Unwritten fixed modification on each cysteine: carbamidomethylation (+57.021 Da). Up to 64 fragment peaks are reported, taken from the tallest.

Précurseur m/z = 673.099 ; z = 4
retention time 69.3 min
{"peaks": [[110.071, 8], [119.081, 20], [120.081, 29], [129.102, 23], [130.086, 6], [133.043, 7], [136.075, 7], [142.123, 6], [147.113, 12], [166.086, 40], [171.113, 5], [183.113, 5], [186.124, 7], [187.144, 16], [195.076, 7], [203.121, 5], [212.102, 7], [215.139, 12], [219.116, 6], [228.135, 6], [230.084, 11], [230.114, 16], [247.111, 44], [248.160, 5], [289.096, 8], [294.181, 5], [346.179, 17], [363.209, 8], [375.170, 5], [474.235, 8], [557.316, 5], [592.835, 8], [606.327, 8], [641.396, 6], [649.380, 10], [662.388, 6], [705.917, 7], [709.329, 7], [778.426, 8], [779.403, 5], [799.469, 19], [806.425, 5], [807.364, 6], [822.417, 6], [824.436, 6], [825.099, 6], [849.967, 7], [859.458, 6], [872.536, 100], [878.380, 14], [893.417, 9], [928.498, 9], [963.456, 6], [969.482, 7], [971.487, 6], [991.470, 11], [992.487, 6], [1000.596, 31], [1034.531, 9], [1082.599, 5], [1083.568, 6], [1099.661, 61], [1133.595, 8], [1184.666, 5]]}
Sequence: SKEEAFDAICQLIAGKEPANIGVTK (90%)
Mods: only the fixed ones
Molecular formula: C117H193N31O39S
Explained intensity: 23%
Cleavages seen: 11 of 24
Protein match: Tubulin polymerization-promoting protein family member 3 (Tppp3, Q9CRB6)
Protein positions: 91-115
Interpreted peaks:
immonium F: 120.081
y1-H2O: 129.102
y1-NH3: 130.086
immonium C(cam): 133.043
y1: 147.113
y2: 248.160
y11 2+: 557.316
y12 2+: 592.835
y13 2+: 649.380
y14 2+: 705.917
y8: 799.469
b7: 807.364
y16 2+: 849.967
b8: 878.380
y9: 928.498
b9: 991.470
y12: 1184.666
Likely interfering peptide: VM(ox)VQPINLIFR, 2+, precursor 673.39. Ions: b2 247.111, b3 346.179, b4 474.235, y7 872.536, y8 1000.596, y9 1099.661

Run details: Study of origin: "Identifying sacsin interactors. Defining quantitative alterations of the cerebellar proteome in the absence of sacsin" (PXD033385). Species listed for the study: Homo sapiens and Mus musculus. Recorded for this sample: strain: C57BL/6; material: cerebellum; genotype: Sacs knockout; extract: whole tissue lysate (8 M urea); method: Orbitrap Exploris 480. Digested with trypsin. The data were collected using HCD fragmentation.